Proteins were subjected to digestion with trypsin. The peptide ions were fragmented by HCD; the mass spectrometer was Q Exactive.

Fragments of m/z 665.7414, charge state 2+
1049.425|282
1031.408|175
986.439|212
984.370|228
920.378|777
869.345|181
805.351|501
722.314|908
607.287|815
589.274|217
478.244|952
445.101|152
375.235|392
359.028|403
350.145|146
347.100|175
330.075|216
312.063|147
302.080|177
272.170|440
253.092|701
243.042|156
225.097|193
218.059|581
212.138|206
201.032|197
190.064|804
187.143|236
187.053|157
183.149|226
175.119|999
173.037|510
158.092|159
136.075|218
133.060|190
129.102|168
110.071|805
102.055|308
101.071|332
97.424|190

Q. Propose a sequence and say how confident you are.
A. NCEDM(ox)DECSIR, confident

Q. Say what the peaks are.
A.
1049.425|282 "y9-CH4SO"
1031.408|175 "?"
986.439|212 "?"
984.370|228 "y8"
920.378|777 "y8-CH4SO"
869.345|181 "y7"
805.351|501 "y7-CH4SO"
722.314|908 "y6"
607.287|815 "y5"
589.274|217 "y5-H2O"
478.244|952 "y4"
445.101|152 "b4-NH3"
375.235|392 "y3"
359.028|403 "?"
350.145|146 "?"
347.100|175 "b3"
330.075|216 "b3-NH3"
312.063|147 "?"
302.080|177 "?"
272.170|440 "?"
253.092|701 "?"
243.042|156 "?"
225.097|193 "?"
218.059|581 "b2"
212.138|206 "?"
201.032|197 "b2-NH3"
190.064|804 "a2"
187.143|236 "?"
187.053|157 "?"
183.149|226 "?"
175.119|999 "y1"
173.037|510 "?"
158.092|159 "y1-NH3"
136.075|218 "?"
133.060|190 "?"
129.102|168 "?"
110.071|805 "?"
102.055|308 "immonium E"
101.071|332 "?"
97.424|190 "?"

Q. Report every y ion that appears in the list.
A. y1, y3, y4, y5, y6, y7 and y8.

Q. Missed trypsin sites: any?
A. The peptide contains none.